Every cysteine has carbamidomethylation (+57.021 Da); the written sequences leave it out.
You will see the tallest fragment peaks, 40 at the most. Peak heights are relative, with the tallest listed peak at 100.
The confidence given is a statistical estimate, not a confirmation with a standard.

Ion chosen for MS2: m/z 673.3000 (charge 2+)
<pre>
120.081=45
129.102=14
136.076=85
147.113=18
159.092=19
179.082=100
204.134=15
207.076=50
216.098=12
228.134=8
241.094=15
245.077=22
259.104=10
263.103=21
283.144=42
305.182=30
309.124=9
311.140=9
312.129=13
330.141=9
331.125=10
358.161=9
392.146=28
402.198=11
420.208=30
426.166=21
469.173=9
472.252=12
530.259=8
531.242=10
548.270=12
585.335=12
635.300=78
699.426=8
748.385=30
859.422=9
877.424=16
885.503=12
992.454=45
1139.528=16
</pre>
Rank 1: (carb)-YFDEISQDTGK
Match confidence: 99%
Mods: carbamylation on the N-terminus
Backbone bonds with an ion: 10 of 10
From protein: Eukaryotic peptide chain release factor subunit 1 (ETF1, P62495)
Position in protein: 290-300
Protein's organism: Homo sapiens
Stretches of unproven order: none
Identified fragments:
147.113,y1
204.134,y2
305.182,y3
420.208,y4
548.270,y5
635.300,y6
748.385,y7
877.424,y8
992.454,y9
1139.528,y10
207.076,b1
469.173,b3
129.102,y1-H2O
402.198,y4-H2O
530.259,y5-H2O
531.242,y5-NH3
859.422,y8-H2O
179.082,a1
216.098,internal-SQ
245.077,internal-DE
263.103,internal-FD
331.125,internal-SQD
358.161,internal-DEI
392.146,internal-FDE
120.081,Imm-F
136.076,Imm-Y

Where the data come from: Organism(s): Homo sapiens. The protein sample was treated with trypsin for digestion. The experiment used HCD for fragmentation.